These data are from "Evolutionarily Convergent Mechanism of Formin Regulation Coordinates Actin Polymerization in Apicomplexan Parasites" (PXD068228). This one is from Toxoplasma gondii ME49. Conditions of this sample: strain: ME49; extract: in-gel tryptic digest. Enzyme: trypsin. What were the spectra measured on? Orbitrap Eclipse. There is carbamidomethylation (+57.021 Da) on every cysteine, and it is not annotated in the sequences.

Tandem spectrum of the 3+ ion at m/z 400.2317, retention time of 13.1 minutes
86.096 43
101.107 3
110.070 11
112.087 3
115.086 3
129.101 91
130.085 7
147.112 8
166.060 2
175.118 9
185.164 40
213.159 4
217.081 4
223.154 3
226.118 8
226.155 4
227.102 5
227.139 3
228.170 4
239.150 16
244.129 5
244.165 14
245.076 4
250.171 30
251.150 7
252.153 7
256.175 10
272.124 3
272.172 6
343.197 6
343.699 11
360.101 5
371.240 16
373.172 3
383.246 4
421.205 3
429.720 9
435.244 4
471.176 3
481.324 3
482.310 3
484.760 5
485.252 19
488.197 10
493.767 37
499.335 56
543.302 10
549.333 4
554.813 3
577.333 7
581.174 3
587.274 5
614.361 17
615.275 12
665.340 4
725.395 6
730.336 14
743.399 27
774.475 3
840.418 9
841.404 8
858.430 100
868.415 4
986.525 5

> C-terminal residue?
That is lysine (K).

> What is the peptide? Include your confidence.
  LVKDEDVRPK | 99%

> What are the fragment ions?
- y1 +K, 147.11
- y2 +P, 244.17
- y4 +VR, 499.34
- y4 2+, 250.17
- y5 +D, 614.36
- y6 +E, 743.40
- y7 +D, 858.43
- y7 2+, 429.72
- y8 +K, 986.53
- y8 2+, 493.77
- y9 2+ +V, 543.30
- b2 +LV, 213.16
- y1-H2O, 129.10
- y1-NH3, 130.09
- y2-H2O, 226.16
- y2-NH3, 227.14
- y4-H2O, 481.32
- y4-NH3, 482.31
- y6-H2O, 725.40
- y7-H2O, 840.42
- y7-NH3, 841.40
- y7-NH3 2+, 421.21
- y8-H2O 2+, 484.76
- y8-NH3 2+, 485.25
- a2, 185.16
- internal DE-CO, 217.08
- internal VK, 228.17
- internal KD, 244.13
- internal DE, 245.08
- internal VR, 256.18
- internal VKD, 343.20
- internal DED, 360.10
- internal KDE, 373.17
- internal KDED, 488.20
- L/I immonium, 86.10
- K immonium, 101.11
- R-NH3 immonium, 112.09

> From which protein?
Mitotic checkpoint protein, BUB3 family protein (TGME49_245470, A0A125YYJ8), residues 319 to 328.

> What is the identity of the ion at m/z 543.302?
Peak at m/z 543.302, assigned y9 2+: the last 9 residues (VKDEDVRPK), charge 2+.

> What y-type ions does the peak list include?
y1, y2, y4, y5, y6, y7, y8 and y9.